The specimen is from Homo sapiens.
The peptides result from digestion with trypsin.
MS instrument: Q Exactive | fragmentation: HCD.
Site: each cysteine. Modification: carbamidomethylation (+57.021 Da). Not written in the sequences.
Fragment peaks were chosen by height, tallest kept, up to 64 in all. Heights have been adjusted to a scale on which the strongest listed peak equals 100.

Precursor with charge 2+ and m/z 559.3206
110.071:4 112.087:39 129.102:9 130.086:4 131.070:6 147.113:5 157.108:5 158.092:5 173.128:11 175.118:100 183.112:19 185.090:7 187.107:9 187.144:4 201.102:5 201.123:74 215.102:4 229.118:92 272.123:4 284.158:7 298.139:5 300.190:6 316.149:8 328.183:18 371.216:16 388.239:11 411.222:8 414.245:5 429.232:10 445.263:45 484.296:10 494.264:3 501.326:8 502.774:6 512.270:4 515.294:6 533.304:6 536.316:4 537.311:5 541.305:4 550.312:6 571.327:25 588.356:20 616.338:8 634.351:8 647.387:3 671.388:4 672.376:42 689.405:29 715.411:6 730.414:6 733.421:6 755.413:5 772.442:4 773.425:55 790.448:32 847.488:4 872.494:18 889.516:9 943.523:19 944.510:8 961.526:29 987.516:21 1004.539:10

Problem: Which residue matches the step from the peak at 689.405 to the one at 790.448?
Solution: The observed gap, 101.043, agrees with the residue mass of threonine (T), 101.048.

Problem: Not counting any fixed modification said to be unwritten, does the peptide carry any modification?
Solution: No, none.

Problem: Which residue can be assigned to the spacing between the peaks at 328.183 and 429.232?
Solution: The difference is 101.049, which corresponds to threonine (T), residue mass 101.048.

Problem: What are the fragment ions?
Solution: 112.087: imm R-NH3; 157.108: y_1-H2O; 158.092: y_1-NH3; 175.118: y_1; 187.107: internal-DV-CO; 201.123: a_2; 215.102: internal-DV; 229.118: b_2; 298.139: internal-DVT-H2O; 300.190: a_3; 316.149: internal-DVT; 328.183: b_3; 371.216: y_3-NH3; 388.239: y_3; 411.222: b_4-H2O; 414.245: internal-SIGR; 429.232: b_4; 445.263: y_8^2+; 484.296: y_4-NH3; 494.264: y_9-NH3^2+; 501.326: y_4; 502.774: y_9^2+; 512.270: b_5-H2O; 550.312: parent-H2O^2+; 571.327: y_5-NH3; 588.356: y_5; 671.388: y_6-H2O; 672.376: y_6-NH3; 689.405: y_6; 772.442: y_7-H2O; 773.425: y_7-NH3; 790.448: y_7; 872.494: y_8-NH3; 889.516: y_8; 943.523: b_9; 987.516: y_9-NH3; 1004.539: y_9

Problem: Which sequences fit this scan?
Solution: LDVTTSIGRR
Estimated confidence: 0.99

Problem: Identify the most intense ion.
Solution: Identity of m/z 175.118: y_1 - the last residue (R), charge 1+.